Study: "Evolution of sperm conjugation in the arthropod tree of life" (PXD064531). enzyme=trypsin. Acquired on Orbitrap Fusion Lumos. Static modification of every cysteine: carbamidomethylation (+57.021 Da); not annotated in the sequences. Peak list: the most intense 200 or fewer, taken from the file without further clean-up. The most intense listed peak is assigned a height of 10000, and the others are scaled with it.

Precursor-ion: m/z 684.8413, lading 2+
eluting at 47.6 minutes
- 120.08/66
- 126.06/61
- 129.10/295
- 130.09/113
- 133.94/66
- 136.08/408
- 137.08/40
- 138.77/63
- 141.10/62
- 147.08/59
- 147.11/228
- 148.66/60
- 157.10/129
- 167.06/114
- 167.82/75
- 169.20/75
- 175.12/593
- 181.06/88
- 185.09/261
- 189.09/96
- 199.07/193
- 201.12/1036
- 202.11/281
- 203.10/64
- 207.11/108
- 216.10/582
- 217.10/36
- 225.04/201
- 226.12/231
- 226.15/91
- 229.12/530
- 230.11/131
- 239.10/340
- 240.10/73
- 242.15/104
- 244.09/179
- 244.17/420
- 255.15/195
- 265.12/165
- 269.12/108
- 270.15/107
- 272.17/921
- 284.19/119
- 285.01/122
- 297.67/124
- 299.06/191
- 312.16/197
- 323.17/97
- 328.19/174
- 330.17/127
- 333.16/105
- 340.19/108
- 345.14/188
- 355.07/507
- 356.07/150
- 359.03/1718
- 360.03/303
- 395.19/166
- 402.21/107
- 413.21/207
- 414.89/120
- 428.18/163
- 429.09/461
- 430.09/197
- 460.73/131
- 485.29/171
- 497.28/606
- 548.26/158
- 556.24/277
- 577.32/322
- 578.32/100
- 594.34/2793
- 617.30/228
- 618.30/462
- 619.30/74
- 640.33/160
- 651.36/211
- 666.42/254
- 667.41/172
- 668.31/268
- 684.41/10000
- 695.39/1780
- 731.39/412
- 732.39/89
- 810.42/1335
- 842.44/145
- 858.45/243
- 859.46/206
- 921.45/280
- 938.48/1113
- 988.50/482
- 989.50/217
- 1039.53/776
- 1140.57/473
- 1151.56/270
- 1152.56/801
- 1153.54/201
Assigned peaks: 175.12: y(1), 185.09: internal TT-H2O, 201.12: a(2), 203.10: internal TT, 216.10: internal QD-CO, 217.10: internal QD-CO M+1, 226.12: internal PQ, 229.12: b(2), 230.11: internal TQ, 244.09: internal QD, 255.15: y(2)-NH3, 272.17: y(2), 312.16: b(3)-H2O, 323.17: internal PPQ, 330.17: b(3), 345.14: internal TQD, 413.21: b(4)-H2O, 460.73: y(8)-H2O(2+), 497.28: y(4), 577.32: y(5)-NH3, 578.32: y(5)-NH3 M+1, 594.34: y(5), 695.39: y(6), 810.42: y(7), 921.45: y(8)-NH3, 938.48: y(8), 1039.53: y(9), 1140.57: y(10)
Interpretation: DITTQDTPPQPR
P(correct): 0.99
Modified residues: none
Elemental formula: C57H93N17O22
Theoretical neutral mass: 1367.6681 Da
Error: -0.0 ppm
Share of listed intensity explained: 38%
Cleavages seen: 9 of 11
Source protein: Glutamate--cysteine ligase (g.30095, A0A1B6EXE4)
Location: 492-503
Measured neutral mass: 1367.668 Da
Residues the ladder does not order: D1-I2, P9-Q10